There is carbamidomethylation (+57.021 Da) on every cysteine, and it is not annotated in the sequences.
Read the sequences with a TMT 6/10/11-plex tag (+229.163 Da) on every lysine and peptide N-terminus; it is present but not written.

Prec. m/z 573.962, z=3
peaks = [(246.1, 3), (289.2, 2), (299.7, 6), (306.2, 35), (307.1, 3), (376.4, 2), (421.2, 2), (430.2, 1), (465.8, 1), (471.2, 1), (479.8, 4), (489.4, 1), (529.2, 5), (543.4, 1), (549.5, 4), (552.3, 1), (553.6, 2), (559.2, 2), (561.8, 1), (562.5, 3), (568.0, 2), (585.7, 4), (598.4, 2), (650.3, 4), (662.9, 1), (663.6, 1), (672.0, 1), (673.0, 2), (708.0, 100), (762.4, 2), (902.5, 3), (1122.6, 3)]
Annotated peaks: 299.7 (b3++) | 306.2 (y2) | 479.8 (b6++) | 529.2 (b7++) | 568.0 (parent-H2O+++) | 585.7 (b8++) | 598.4 (b3) | 650.3 (b9++) | 708.0 (b10++) | 762.4 (y6) | 1122.6 (y9)
Candidate: RPDCTVVIEDMR
Conf.: secure, 99%
Modified residues: only the fixed ones; Molecular formula: C68[13C]4H123N20[15N]O23S2; Share of listed intensity explained: 81%; Bond coverage: 6 of 11; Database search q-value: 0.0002; Source protein: Serine/threonine-protein kinase Chk2 (PAPYR_4297, A0ABQ8UQF8); Position in protein: 55-66; Taxon: Paratrimastix pyriformis; Order taken from the database: R1-D3, C4-V6, M11-R12

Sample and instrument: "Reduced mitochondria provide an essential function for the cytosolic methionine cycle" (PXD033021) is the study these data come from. Sample: Paratrimastix pyriformis. Protein cleavage by trypsin. How were the spectra acquired? On Orbitrap Fusion, using CID. Fragment m/z values are accurate only to about 0.5.